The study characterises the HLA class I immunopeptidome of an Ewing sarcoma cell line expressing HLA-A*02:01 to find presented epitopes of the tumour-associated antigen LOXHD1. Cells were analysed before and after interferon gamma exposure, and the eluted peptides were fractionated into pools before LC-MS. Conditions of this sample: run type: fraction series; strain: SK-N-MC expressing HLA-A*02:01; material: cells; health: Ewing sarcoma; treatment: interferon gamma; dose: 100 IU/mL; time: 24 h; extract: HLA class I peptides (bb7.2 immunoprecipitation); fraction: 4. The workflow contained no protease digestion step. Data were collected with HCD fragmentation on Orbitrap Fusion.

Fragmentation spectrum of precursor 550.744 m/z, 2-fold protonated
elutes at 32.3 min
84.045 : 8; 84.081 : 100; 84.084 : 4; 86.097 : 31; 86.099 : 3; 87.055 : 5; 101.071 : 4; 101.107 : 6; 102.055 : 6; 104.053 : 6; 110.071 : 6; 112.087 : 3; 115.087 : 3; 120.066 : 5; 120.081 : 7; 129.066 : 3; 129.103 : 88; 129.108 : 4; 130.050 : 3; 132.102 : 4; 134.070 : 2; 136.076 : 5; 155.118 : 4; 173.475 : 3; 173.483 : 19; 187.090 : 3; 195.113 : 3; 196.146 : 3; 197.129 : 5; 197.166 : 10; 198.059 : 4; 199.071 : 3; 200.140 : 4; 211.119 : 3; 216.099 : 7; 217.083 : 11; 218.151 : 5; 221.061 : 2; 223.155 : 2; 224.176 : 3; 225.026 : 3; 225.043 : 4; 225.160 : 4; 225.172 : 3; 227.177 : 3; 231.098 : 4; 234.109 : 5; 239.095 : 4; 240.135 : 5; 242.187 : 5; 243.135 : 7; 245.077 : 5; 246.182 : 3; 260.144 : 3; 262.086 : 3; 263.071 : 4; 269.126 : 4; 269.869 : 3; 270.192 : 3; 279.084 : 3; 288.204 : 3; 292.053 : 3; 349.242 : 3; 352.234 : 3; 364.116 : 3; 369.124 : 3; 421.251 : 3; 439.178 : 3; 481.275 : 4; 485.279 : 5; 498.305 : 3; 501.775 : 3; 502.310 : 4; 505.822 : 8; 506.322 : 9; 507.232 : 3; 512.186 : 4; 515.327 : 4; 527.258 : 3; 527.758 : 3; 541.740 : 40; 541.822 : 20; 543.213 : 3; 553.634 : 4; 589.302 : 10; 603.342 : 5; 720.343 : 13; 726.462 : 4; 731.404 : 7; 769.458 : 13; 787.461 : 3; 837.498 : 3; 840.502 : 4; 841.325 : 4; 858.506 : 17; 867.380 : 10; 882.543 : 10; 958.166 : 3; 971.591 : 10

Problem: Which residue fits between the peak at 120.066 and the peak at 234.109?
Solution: The separation is 114.043, consistent with asparagine (N) at residue mass 114.043.

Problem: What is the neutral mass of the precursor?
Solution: Computed: 1099.473 Da. Method: (m/z − 1.00728) × 2.

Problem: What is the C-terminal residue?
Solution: Threonine, i.e. T.

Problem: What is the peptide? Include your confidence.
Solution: KMTEVMM[+15.9949]NT
Conf.: 99%

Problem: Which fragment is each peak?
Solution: y_1 at 120.066; y_2 at 234.109; y_4 at 512.186; b_2 at 260.144; b_5 at 589.302; b_6 at 720.343; b_7 at 867.380; y_1-H2O at 102.055; y_2-H2O at 216.099; y_2-NH3 at 217.083; y_3-NH3 at 364.116; a_1 at 101.107; precursor-H2O++ at 541.740; Imm-E-H2O at 84.045; Imm-K-NH3 at 84.081; Imm-N at 87.055; Imm-M at 104.053
Likely also present: KLLEREIKA (2+), giving y_2 at 218.151; b_2 at 242.187; b_6 at 769.458; y_7 at 858.506; b_7 at 882.543; y_8 at 971.591